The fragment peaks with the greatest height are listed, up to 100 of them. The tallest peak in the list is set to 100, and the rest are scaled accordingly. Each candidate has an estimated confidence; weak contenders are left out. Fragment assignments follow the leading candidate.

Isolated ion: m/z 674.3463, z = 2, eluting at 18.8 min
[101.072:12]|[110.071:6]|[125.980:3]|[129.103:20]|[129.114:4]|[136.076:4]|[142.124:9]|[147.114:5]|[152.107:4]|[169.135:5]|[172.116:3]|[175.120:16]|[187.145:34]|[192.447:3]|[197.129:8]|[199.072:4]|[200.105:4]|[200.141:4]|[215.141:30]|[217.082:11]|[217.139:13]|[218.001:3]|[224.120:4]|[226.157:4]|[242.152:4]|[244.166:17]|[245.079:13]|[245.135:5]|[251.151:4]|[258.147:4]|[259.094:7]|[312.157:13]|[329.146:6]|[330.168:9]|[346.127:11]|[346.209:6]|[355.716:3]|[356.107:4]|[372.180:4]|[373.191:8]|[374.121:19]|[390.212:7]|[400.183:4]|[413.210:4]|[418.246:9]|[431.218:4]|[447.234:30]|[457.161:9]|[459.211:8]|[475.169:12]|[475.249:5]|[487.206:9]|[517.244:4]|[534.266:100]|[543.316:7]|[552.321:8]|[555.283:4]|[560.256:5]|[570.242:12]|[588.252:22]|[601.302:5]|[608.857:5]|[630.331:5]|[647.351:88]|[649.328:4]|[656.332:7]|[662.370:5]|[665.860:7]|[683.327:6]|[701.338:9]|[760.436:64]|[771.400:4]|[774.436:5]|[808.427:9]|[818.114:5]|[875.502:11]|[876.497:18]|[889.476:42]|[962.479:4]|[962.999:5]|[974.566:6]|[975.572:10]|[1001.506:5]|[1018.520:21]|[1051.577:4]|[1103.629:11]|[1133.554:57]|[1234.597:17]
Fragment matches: y1 +R 175.120 | y3 +SQ 390.212 | y4 +G 447.234 | y5 +S 534.266 | y6 +I 647.351 | y7 +L 760.436 | y8 +E 889.476 | y9 +E 1018.520 | y10 +D 1133.554 | y11 +T 1234.597 | b2 +LT 215.141 | b3 +D 330.168 | b4 +E 459.211 | b5 +E 588.252 | b6 +L 701.338 | y5-17 517.244 | b2-18 197.129 | b3-18 312.157 | b5-18 570.242 | b6-18 683.327 | a2 187.145 | a4 431.218 | a5 560.256 | int TD-18 199.072 | int TD 217.082 | int DE 245.079 | int ISG 258.147 | int EE 259.094 | int TDE 346.127 | int EEL 372.180 | int DEE 374.121 | int TDEE 475.169 | int DEEL 487.206 | Imm-Q 101.072 | Imm-R 129.114
Match: LTDEELISGSQR (99%)
Modified residues: none
Elemental formula: C55H94N16O23
Mass error: +7.6 ppm
Share of listed intensity explained: 68%
Bond coverage: 10 of 11
Protein: Winged helix-turn-helix DNA-binding domain protein (DEACI_0401, A0A8S0W1V4)
Protein's organism: Acididesulfobacillus acetoxydans

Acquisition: The biological material was derived from Acididesulfobacillus acetoxydans. Conditions of this sample: strain: DSM 29876; material: cells; medium: anoxic basal medium with glycerol and yeast extract; time: mid-exponential phase; treatment: nitrate as electron acceptor (20 mM nitrate). Proteolysis: trypsin. These are HCD spectra acquired on Orbitrap Exploris 480.